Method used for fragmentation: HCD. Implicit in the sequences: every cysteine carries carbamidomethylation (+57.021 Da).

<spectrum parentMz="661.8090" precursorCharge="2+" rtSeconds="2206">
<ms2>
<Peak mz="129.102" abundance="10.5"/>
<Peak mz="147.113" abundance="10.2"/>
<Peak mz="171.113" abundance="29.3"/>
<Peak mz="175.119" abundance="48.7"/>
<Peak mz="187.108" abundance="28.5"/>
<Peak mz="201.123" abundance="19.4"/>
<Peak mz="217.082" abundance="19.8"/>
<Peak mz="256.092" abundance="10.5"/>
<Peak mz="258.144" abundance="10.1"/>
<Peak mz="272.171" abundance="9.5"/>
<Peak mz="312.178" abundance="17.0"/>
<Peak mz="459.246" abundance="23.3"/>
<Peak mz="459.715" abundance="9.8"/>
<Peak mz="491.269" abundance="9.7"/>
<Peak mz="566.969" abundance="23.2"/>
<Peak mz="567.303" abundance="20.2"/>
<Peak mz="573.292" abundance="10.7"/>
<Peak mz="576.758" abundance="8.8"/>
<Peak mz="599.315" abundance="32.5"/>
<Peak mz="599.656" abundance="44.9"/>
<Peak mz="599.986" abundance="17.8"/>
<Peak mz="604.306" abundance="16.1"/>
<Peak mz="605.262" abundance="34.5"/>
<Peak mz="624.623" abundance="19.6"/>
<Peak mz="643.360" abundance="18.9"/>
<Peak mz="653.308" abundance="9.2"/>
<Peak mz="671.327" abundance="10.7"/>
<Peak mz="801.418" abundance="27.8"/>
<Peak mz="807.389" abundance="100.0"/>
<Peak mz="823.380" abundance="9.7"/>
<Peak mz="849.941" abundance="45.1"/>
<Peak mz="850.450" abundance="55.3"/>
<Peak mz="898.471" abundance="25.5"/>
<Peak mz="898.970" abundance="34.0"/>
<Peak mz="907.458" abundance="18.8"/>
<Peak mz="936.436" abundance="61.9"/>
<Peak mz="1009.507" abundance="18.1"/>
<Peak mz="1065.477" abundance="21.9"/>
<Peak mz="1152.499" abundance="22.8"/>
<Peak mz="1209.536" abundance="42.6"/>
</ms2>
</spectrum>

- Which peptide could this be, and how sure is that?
  IGSEEFSNFHR [99%]

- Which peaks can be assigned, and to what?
  y1 at 175.119 | y2 at 312.178 | y3 at 459.246 | y4 at 573.292 | y6 at 807.389 | y7 at 936.436 | y8 at 1065.477 | y9 at 1152.499 | y9++ at 576.758 | y10 at 1209.536 | y10++ at 605.262 | b2 at 171.113 | b3 at 258.144 | y7-H2O++ at 459.715 | SE internal at 217.082

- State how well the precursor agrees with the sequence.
  The error is -1.3 ppm relative to the theoretical m/z of 661.8098.